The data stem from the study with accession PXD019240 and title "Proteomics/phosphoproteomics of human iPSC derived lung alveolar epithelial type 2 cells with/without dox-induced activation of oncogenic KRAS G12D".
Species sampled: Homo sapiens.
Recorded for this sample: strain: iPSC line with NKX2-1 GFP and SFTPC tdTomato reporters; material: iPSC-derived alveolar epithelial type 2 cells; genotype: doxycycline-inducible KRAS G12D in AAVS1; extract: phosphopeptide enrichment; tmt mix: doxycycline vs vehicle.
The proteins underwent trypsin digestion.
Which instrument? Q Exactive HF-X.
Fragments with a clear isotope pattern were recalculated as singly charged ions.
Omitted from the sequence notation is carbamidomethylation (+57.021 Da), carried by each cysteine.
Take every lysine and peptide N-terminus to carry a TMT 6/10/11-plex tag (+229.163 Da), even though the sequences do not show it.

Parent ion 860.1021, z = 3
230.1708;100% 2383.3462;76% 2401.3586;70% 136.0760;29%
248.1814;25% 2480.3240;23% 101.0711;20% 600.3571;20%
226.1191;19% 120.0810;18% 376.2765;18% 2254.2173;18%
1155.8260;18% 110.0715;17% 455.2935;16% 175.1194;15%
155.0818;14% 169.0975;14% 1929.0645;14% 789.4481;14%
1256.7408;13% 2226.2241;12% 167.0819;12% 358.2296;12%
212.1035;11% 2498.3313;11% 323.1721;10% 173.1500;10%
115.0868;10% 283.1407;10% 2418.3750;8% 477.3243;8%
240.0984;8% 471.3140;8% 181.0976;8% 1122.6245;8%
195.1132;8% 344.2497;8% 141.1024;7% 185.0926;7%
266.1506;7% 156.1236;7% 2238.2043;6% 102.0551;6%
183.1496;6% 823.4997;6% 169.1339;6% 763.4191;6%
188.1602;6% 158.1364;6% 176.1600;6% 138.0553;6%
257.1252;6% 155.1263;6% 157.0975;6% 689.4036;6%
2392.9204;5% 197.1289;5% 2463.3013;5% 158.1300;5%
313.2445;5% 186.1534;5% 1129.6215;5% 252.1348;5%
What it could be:
1) RS[Phospho]PGGGS[Phospho]EANGLALVSGFKR | 0.60
Observed mass: 2577.284 Da
Annotation: 102.0551 is imm E, 120.0810 is imm F, 175.1194 is y1, 230.1708 is tag ion, 455.2935 is b2-H3PO4, 823.4997 is y5